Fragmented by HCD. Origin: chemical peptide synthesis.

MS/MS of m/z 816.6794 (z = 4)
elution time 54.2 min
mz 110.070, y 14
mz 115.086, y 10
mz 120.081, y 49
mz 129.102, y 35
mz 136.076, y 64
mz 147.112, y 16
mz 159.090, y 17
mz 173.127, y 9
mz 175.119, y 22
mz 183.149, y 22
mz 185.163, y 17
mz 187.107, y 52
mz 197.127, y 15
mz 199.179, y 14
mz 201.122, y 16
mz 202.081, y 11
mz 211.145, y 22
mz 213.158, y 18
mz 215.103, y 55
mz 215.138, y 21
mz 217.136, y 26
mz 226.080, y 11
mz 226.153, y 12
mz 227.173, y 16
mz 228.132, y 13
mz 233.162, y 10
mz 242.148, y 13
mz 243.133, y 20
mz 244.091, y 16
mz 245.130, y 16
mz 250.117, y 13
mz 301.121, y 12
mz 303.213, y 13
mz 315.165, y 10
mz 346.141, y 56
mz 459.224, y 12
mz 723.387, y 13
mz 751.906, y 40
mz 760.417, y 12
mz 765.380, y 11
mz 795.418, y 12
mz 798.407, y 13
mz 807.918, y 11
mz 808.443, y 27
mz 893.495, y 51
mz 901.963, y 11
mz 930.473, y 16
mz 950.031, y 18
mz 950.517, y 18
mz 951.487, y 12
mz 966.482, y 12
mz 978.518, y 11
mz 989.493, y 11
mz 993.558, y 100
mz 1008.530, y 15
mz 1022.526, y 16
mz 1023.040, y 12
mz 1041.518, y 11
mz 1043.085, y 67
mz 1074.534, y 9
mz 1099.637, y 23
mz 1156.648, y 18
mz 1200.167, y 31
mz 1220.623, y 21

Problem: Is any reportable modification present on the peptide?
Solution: No, none.

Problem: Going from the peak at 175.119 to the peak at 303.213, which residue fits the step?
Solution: Subtraction gives 128.094, which matches the residue mass of lysine (K) (128.095).

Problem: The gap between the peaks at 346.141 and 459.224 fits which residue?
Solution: That is a gap of 113.083, so it matches leucine or isoleucine (L/I) (residue mass 113.084).

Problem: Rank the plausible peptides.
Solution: DVMLENYSNLVSLGLLGPKPDTFSQLEKR
Estimated confidence: 0.99

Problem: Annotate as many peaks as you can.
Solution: y(1) 175.119, y(2) 303.213, y(6) 760.417, y(8) 1008.530, y(10) 1220.623, y(12) 2+ 723.387, y(13) 2+ 751.906, y(14) 2+ 808.443, y(16) 2+ 893.495, y(17) 2+ 950.031, y(18) 2+ 993.558, y(19) 2+ 1043.085, y(20) 2+ 1099.637, y(21) 2+ 1156.648, y(22) 2+ 1200.167, b(2) 215.103, b(3) 346.141, b(4) 459.224, b(19) 2+ 1022.526, a(2) 187.107, int. SL-CO 173.127, int. LV-CO 185.163, int. LL-CO 199.179, int. SL 201.122, int. SN 202.081, int. LV 213.158, int. LE-CO 215.138, int. ML-CO 217.136, int. EN-H2O 226.080, int. PK 226.153, int. LL 227.173, int. NL 228.132, int. QL 242.148, int. LE 243.133, int. EN 244.091, int. ML 245.130, int. SNL 315.165, imm. F 120.081, imm. Y 136.076

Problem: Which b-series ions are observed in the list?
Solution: b2, b3, b4 and b19.

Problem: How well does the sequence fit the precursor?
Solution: The error is -0.7 ppm relative to the theoretical m/z of 816.6800.

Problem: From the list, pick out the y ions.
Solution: y1, y2, y6, y8, y10, y12, y13, y14, y16, y17, y18, y19, y20, y21 and y22.

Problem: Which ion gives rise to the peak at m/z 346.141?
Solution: mz=346.141; ion=b(3); description=the first 3 residues (DVM), charge 1+